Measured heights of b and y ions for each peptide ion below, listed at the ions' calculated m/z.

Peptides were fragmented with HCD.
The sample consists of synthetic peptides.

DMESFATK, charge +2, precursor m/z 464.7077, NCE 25
147.1128 7 y1
247.0747 28 b2
248.1605 7 y2
319.1976 6 y3
376.1173 4 b3
407.1942 6 y7²⁺
466.2660 7 y4
553.2980 38 y5
682.3406 100 y6
813.3811 1 y7

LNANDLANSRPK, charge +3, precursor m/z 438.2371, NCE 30
147.1128 11 y1
228.1343 30 b2
244.1656 29 y2
299.1714 4 b3
301.1745 5 y5²⁺
336.6930 12 y6²⁺
393.2350 21 y7²⁺
400.2667 6 y3
450.7485 18 y8²⁺
487.2987 25 y4
507.7700 29 y9²⁺
528.2413 26 b5
535.2729 4 b10²⁺
543.2885 57 y10²⁺
600.3100 58 y11²⁺
601.3416 70 y5
672.3787 100 y6
785.4628 27 y7
900.4897 23 y8
1014.5327 15 y9

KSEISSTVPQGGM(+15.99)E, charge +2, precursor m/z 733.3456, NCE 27
148.0604 1 y1
216.1343 1 b2
295.0958 7 y2
345.1768 1 b3
352.1173 2 y3
409.1388 7 y4
458.2609 5 b4
537.1973 2 y5
545.2930 2 b5
557.7906 1 b11²⁺
586.3013 3 b12²⁺
632.3250 2 b6
634.2501 100 y6
659.8190 1 b13²⁺
832.4411 53 b8
834.3662 1 y8
921.3982 1 y9
929.4938 1 b9
1008.4302 1 y10
1057.5524 6 b10
1114.5739 2 b11
1121.5143 1 y11
1171.5953 3 b12

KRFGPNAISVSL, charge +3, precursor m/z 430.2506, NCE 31
132.1019 100 y1
219.1339 71 y2
285.2033 2 b2
350.6981 11 b6²⁺
386.2166 36 b7²⁺
442.7587 14 b8²⁺
486.2747 20 b9²⁺
489.2932 4 b4
535.8089 3 b10²⁺
586.3460 2 b5
700.3889 13 b6
771.4260 40 b7
884.5101 9 b8
971.5421 16 b9

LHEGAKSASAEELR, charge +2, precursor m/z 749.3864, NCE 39
175.1190 20 y1
251.1503 100 b2
288.2030 32 y2
380.1928 32 b3
417.2456 10 y3
437.2143 7 b4
495.7644 3 y9²⁺
508.2514 9 b5
546.2882 3 y4
559.7936 2 y11²⁺
617.3253 4 y5
624.3149 8 y12²⁺
636.3464 2 b6
692.8444 23 y13²⁺
704.3574 12 y6
723.3784 1 b7
775.3945 19 y7
862.4265 46 y8
990.5214 25 y9
1061.5586 10 y10
1118.5801 60 y11
1210.5698 2 b12
1247.6227 53 y12

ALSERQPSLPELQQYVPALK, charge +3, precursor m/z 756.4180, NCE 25
147.1128 12 y1
185.1284 14 b2
260.1969 8 y2
272.1605 3 b3
331.2340 3 y3
409.7422 2 y7²⁺
428.2867 83 y4
435.2274 10 b8²⁺
473.7715 6 y8²⁺
491.7694 9 b9²⁺
527.3552 18 y5
530.3135 7 y9²⁺
540.2958 6 b10²⁺
557.3042 5 b5
604.8171 16 b11²⁺
643.3611 100 y11²⁺
661.3591 12 b12²⁺
685.3628 17 b6
690.4185 31 y6
699.9032 6 y12²⁺
725.3884 14 b13²⁺
782.4155 5 b7
789.4177 16 b14²⁺
791.9456 3 y14²⁺
818.4771 37 y7
869.4476 19 b8
870.9494 9 b15²⁺
920.4836 7 b16²⁺
946.5356 26 y8
982.5316 92 b9
1042.0627 10 y18²⁺
1059.6198 10 y9
1188.6624 6 y10
1208.6270 12 b11
1285.7151 22 y11
1321.7111 9 b12
1449.7697 4 b13

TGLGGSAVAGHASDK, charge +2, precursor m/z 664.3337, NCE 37
147.1128 23 y1
159.0764 48 b2
262.1397 9 y2
272.1605 16 b3
329.1819 7 b4
349.1718 22 y3
386.2034 11 b5
420.2089 29 y4
500.2463 8 y11²⁺
528.7571 16 y12²⁺
557.2678 31 y5
614.2892 61 y6
685.3264 96 y7
784.3948 58 y8
855.4319 39 y9
942.4639 27 y10
999.4854 42 y11
1056.5068 100 y12

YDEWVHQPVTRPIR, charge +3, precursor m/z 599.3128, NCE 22
279.0975 18 b2
408.1401 21 b3
419.7665 5 y7²⁺
483.7958 21 y8²⁺
552.3253 100 y9²⁺
594.2195 13 b4
601.8594 63 y10²⁺
693.2878 15 b5
694.8991 53 y11²⁺
759.4204 25 y12²⁺
811.4097 5 b13²⁺
816.9339 6 y13²⁺
830.3468 9 b6

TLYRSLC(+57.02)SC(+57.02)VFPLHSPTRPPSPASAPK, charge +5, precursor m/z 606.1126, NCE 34
147.1128 21 y1
215.1390 39 b2
244.1656 100 y2
285.6659 1 y6²⁺
311.1714 3 b5²⁺
315.2027 9 y3
402.2347 5 y4
426.2347 2 y9²⁺
447.7287 2 b7²⁺
477.2564 28 y14³⁺
491.2448 2 b8²⁺
514.9511 3 y15³⁺
534.3035 5 b4
547.3020 38 y16³⁺
570.3246 7 y6
596.3248 27 y17³⁺
603.3355 43 y12²⁺
621.3355 10 b5
629.3476 4 y18³⁺
646.8515 61 y13²⁺
682.6912 4 y19³⁺
711.7018 5 y20³⁺
715.3810 49 y14²⁺
734.4196 19 b6
771.9230 15 y15²⁺
820.4493 72 y16²⁺
851.4622 13 y9
852.0946 3 b22³⁺
893.9836 23 y17²⁺
943.5178 5 y18²⁺
981.4822 5 b8
1205.6637 15 y12
1292.6957 9 y13
1356.6729 2 b24²⁺
1429.7546 2 y14

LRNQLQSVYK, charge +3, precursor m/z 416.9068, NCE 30
147.1128 27 y1
192.6213 2 b3²⁺
248.6419 2 y4²⁺
256.6506 15 b4²⁺
270.1924 6 b2
310.1761 56 y2
312.6712 1 y5²⁺
313.1927 4 b5²⁺
369.2133 1 y6²⁺
384.2354 18 b3
409.2445 9 y3
496.2766 47 y4
512.2939 100 b4
568.3146 4 y9²⁺
624.3351 26 y5
625.3780 23 b5
737.4192 4 y6
753.4366 2 b6

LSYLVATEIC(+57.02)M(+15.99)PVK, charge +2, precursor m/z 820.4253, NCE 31
147.1128 10 y1
201.1234 9 b2
246.1812 1 y2
343.2340 38 y3
364.1867 84 b3
477.2708 27 b4
490.2694 14 y4
497.2408 1 y8²⁺
576.3392 7 b5
582.2936 1 y10²⁺
647.3763 2 b6
650.3000 26 y5
763.3841 22 y6
877.4666 2 b8
892.4267 22 y7
990.5506 1 b9
993.4744 50 y8
1064.5115 100 y9
1163.5798 50 y10
1276.6639 11 y11
1439.7273 2 y12

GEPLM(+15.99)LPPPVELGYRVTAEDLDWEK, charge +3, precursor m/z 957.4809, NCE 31
147.1128 5 y1
187.0713 2 b2
276.1554 5 y2
284.1241 7 b3
397.2082 4 b4
462.2347 18 y3
544.2436 11 b5
577.2617 3 y4
657.3276 15 b6
690.3457 14 y5
805.3727 3 y6
847.9229 2 y14²⁺
912.4442 1 y15²⁺
948.4859 3 b9
1005.4524 2 y8
1010.5048 11 y17²⁺
1047.5543 1 b10
1059.0311 35 y18²⁺
1107.5575 100 y19²⁺
1164.0995 12 y20²⁺
1205.5685 3 y10
1237.6172 4 y21²⁺
1581.7544 2 y13
1694.8384 2 y14

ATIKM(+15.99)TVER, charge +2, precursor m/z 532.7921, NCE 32
173.0921 27 b2
175.1190 38 y1
304.1616 7 y2
390.2076 72 y6²⁺
403.2299 15 y3
414.2711 3 b4
446.7497 50 y7²⁺
497.2735 28 y8²⁺
504.2776 50 y4
561.3065 7 b5
651.3130 100 y5
779.4080 82 y6
892.4921 28 y7
993.5397 3 y8

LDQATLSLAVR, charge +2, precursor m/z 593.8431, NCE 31
175.1190 21 y1
229.1183 24 b2
274.1874 6 y2
345.2245 15 y3
357.1768 31 b3
428.2140 11 b4
458.3085 17 y4
479.7876 3 y9²⁺
529.2617 4 b5
537.3011 1 y10²⁺
545.3406 68 y5
642.3457 1 b6
658.4246 53 y6
759.4723 100 y7
830.5094 79 y8
958.5680 21 y9
1073.5950 13 y10